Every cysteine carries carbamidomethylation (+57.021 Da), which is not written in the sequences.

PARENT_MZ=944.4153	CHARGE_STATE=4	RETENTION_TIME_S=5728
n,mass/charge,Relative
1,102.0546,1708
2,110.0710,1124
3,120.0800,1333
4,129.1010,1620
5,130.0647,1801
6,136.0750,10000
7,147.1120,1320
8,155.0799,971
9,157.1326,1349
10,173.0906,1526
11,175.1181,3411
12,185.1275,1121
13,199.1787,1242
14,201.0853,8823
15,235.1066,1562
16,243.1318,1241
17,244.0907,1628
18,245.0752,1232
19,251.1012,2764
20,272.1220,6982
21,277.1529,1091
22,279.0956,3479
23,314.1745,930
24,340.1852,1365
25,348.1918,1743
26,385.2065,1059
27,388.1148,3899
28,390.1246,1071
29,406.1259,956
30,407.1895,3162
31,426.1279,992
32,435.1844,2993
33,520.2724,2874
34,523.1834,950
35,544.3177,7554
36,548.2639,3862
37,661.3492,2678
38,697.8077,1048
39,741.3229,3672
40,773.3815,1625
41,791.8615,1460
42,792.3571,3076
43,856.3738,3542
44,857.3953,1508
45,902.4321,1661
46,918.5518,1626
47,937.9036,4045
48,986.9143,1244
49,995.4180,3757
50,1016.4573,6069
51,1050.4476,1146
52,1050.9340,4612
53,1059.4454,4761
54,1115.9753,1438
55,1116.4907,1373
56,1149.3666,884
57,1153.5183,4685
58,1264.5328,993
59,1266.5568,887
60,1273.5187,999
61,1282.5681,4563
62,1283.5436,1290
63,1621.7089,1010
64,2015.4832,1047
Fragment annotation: imm E = 102.05, imm H = 110.07, imm Y = 136.08, int(AI-CO) = 157.13, a(2)+ = 173.09, y(1)+ = 175.12, int(AI) = 185.13, b(2)+ = 201.09, int(AY) = 235.11, int(IE) = 243.13, int(QD) = 244.09, int(DE) = 245.08, int(YD-CO) = 251.10, b(3)+ = 272.12, int(YL) = 277.15, int(YD) = 279.10, int(EEM(ox)-H2O) = 388.11, int(EEM(ox)) = 406.13, a(4)+ = 407.19, int(M(ox)YD) = 426.13, b(4)+ = 435.18, a(5)+ = 520.27, y(4)+ = 544.32, b(5)+ = 548.26, b(6)+ = 661.35, y(12)++ = 741.32, y(6)+ = 773.38, y(13)++ = 791.86, y(14)++ = 856.37, y(7)+ = 902.43, y(15)++ = 937.90, y(16)-NH3++ = 986.91, y(16)++ = 995.42, y(8)+ = 1016.46, y(17)-H2O++ = 1050.45, y(17)-NH3++ = 1050.93, y(17)++ = 1059.45, y(18)++ = 1115.98, y(9)+ = 1153.52, y(21)-H2O++ = 1264.53, y(21)++ = 1273.52, y(10)+ = 1282.57
Peptide matches: {"AEAYLIEEM(ox)YDEAIQDYETAQEHNENDQQIR": "near certain, 99%"}
Molecular formula: C159H236N42O63S; Monoisotopic mass: 3773.6275 Da; Precursor error: +1.2 ppm; Matched intensity: 81%; Cleavages seen: 20 of 30; Protein match: DnaJ homolog subfamily C member 3 (DNAJC3, Q13217); Position in protein: 347-377; Protein's organism: Homo sapiens

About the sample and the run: Species of origin: Homo sapiens. Conditions of this sample: strain: SW480; material: cells; health: colon carcinoma; treatment: KP1339; extract: cytoplasmic fraction; method: Q Exactive shotgun proteomics. Protein digestion was performed with trypsin. Dissociation method: HCD.